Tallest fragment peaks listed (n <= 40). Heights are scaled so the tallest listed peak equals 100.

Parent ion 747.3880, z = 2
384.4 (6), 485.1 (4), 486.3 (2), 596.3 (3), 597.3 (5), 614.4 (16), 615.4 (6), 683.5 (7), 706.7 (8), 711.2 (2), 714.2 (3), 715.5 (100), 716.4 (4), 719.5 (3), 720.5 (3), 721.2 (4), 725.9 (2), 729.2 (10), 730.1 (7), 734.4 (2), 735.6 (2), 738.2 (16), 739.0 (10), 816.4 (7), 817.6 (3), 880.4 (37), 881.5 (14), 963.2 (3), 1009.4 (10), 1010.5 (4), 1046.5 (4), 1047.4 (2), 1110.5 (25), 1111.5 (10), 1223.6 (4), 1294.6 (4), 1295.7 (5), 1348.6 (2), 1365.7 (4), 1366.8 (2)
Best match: KAAITEPSVMM[+15.9949]TAK
Estimated confidence: likely
Lower-ranked matches: KAAITEPSVM[+15.9949]MTAK - unlikely
Observed mass: 1492.761 Da
Labelled peaks (best match): 880.4 y8 | 1009.4 y9 | 1110.5 y10 | 1223.6 y11 | 1294.6 y12 | 1365.7 y13 | 384.4 b4 | 614.4 b6 | 1348.6 y13-NH3 | 596.3 b6-H2O | 738.2 parent-H2O 2+ | 615.4 b6 13C | 881.5 y8 13C | 1111.5 y10 13C | 1366.8 y13 13C

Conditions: The study covers Bathymodiolus thermophilus and Bathymodiolus azoricus. Conditions of this sample: material: gill tissue. The protease used was trypsin. Fragment tolerance: 0.5 m/z.